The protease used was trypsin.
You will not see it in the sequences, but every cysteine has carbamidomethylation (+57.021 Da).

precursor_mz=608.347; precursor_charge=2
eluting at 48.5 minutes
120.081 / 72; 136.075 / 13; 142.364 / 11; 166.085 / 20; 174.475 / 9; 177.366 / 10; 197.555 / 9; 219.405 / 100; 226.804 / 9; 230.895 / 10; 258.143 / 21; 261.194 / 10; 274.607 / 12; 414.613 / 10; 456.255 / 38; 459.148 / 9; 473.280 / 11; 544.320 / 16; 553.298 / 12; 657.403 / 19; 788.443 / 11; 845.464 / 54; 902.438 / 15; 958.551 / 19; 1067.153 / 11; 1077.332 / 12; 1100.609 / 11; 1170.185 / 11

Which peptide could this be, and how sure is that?
- SGIIGMLAAAVGR | high, 99%

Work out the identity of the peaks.
  845.464 y9+
  456.255 y5-NH3+
  258.143 b3+
  958.551 y10+
  657.403 y7+
  544.320 y6+
  473.280 y5+
  788.443 y8+

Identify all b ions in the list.
b3.